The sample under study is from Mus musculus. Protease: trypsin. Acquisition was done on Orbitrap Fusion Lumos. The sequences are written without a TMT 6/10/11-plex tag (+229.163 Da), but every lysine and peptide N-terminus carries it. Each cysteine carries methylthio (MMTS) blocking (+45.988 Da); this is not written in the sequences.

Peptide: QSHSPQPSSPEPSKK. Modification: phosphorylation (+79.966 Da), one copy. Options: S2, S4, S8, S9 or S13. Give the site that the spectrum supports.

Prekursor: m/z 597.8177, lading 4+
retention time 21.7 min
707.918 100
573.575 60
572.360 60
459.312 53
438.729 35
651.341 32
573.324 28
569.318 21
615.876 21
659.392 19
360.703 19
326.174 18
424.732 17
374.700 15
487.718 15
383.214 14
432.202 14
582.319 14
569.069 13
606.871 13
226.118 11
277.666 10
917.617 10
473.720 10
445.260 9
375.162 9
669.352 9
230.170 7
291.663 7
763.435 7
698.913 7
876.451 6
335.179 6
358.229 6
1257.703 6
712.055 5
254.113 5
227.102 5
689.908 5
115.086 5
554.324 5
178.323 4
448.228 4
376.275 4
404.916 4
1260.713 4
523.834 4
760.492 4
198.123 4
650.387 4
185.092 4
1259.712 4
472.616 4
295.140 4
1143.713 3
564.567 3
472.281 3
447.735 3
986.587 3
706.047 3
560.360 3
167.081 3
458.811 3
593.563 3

Answer: S4 (QSHS(ph)PQPSSPEPSKK). Modification at S4 explains b3++ at 291.663, b2 at 445.260 and b3 at 582.319; modification at S2 does not. The fragment evidence, b6++ at 487.718, y8++ at 659.392 and y9++ at 707.918, agrees with S4 but not with S8. Supporting ion data: y7++ at 615.876, y8++ at 659.392 and y9++ at 707.918. Fit: S4, not S9.

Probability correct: 0.98
Ions assigned:
376.275 y1 +K
917.617 y4 +PSK
459.312 y4++
523.834 y5++ +E
1143.713 y6 +P
572.360 y6++
615.876 y7++ +S
659.392 y8++ +S
707.918 y9++ +P
472.281 y9+++
358.229 b1 +Q
445.260 b2 +S
582.319 b3 +H
291.663 b3++
375.162 b4++ +S(ph)
487.718 b6++ +PQ
606.871 y7-H2O++
650.387 y8-H2O++
698.913 y9-H2O++
763.435 y10-NH3++
651.341 b4-H3PO4
326.174 b4-H3PO4++
374.700 b5-H3PO4++
876.451 b6-H3PO4
438.729 b6-H3PO4++
554.324 a3
573.324 p-H3PO4++++
593.563 p-NH3++++
167.081 internal PS-H2O
185.092 internal PS
198.123 internal PQ-CO
226.118 internal PQ
227.102 internal PE
230.170 whole tag
472.616 y9+++ isotope
573.575 p-H3PO4++++ isotope